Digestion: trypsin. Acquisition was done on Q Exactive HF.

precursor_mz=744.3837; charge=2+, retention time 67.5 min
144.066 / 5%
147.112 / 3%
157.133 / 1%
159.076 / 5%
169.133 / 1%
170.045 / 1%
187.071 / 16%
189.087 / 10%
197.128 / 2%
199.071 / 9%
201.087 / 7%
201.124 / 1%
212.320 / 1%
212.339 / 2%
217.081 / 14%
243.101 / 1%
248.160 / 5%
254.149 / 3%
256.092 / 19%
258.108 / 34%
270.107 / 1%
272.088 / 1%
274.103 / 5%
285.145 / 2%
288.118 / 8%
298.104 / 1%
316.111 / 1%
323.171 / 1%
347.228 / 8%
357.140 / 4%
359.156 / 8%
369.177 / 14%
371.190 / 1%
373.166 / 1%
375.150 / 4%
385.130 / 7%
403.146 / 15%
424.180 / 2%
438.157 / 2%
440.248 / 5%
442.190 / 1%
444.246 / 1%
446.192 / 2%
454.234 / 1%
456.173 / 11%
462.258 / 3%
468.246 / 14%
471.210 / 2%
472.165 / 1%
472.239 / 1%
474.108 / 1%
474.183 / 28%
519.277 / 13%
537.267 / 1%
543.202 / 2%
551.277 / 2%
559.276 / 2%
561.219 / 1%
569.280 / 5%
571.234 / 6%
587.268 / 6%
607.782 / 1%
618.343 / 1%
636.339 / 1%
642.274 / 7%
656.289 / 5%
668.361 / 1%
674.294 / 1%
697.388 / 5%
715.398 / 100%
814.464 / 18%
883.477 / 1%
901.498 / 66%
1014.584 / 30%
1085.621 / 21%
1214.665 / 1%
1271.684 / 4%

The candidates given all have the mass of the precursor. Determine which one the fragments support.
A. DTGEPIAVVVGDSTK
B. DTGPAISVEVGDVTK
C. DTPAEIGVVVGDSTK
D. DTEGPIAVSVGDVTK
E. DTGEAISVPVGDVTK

Option E.

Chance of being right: 0.99
Peaks accounted for: 147.112 -> y1+ | 159.076 -> TG internal | 169.133 -> VP-CO internal | 187.071 -> GE internal | 189.087 -> a2+ | 197.128 -> VP internal | 199.071 -> b2-H2O+ | 201.087 -> EA internal | 201.124 -> IS internal | 217.081 -> b2+ | 248.160 -> y2+ | 254.149 -> PVG internal | 256.092 -> b3-H2O+ | 258.108 -> GEA internal | 270.107 -> TGE-H2O internal | 274.103 -> b3+ | 288.118 -> TGE internal | 347.228 -> y3+ | 359.156 -> TGEA internal | 369.177 -> PVGD internal | 371.190 -> GEAI internal | 375.150 -> a4+ | 403.146 -> b4+ | 444.246 -> y4-H2O+ | 456.173 -> b5-H2O+ | 462.258 -> y4+ | 468.246 -> PVGDV internal | 474.183 -> b5+ | 519.277 -> y5+ | 559.276 -> a6+ | 587.268 -> b6+ | 618.343 -> y6+ | 636.339 -> y13++ | 656.289 -> b7-H2O+ | 674.294 -> b7+ | 697.388 -> y7-H2O+ | 715.398 -> y7+ | 814.464 -> y8+ | 901.498 -> y9+ | 1014.584 -> y10+ | 1085.621 -> y11+ | 1214.665 -> y12+ | 1271.684 -> y13+